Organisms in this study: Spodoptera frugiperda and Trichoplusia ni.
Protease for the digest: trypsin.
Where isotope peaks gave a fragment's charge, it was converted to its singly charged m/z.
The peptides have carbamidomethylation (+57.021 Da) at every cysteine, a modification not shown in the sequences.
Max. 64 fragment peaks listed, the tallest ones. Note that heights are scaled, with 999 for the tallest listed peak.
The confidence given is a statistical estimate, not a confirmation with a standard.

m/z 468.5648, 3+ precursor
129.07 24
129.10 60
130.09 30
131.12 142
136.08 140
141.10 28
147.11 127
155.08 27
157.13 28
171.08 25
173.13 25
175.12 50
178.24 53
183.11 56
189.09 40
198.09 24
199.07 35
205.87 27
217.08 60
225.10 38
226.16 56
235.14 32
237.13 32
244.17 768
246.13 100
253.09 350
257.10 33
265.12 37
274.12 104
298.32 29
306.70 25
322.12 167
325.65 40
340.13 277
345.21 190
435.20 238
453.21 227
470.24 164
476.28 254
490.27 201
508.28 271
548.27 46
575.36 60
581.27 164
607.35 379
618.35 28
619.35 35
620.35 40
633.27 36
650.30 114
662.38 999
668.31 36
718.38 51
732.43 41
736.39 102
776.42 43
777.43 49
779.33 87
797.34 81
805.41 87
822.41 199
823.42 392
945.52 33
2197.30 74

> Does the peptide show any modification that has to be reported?
No, there is none to report.

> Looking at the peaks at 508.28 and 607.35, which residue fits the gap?
A residue mass of 99.07, that of valine (V), matches the observed gap of 99.07.

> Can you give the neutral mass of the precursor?
Multiplying (m/z − 1.00728) by 3 gives a neutral mass of 1402.673 Da.

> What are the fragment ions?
[(129.10, "y1-H2O"), (130.09, "y1-NH3"), (136.08, "Y immonium"), (147.11, "y1"), (189.09, "internal-SE-CO"), (199.07, "internal-SE-H2O"), (217.08, "internal-SE"), (225.10, "a2"), (226.16, "y2-H2O"), (244.17, "y2"), (246.13, "y4-NH3++"), (253.09, "b2"), (265.12, "internal-YT"), (322.12, "b3-H2O"), (325.65, "b6-H2O++"), (340.13, "b3"), (345.21, "y3"), (435.20, "b4-H2O"), (453.21, "b4"), (490.27, "y4-H2O"), (508.28, "y4"), (581.27, "b5"), (607.35, "y5"), (650.30, "b6-H2O"), (668.31, "b6"), (718.38, "y6-H2O"), (736.39, "y6"), (779.33, "b7-H2O"), (797.34, "b7"), (805.41, "y7-H2O"), (823.42, "y7")]

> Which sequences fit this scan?
1) DHSLQSEVYTPK [secure, 99%]

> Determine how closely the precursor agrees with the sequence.
m/z (calc) = 468.5649; error = -0.2 ppm.

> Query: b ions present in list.
b2, b3, b4, b5, b6 and b7.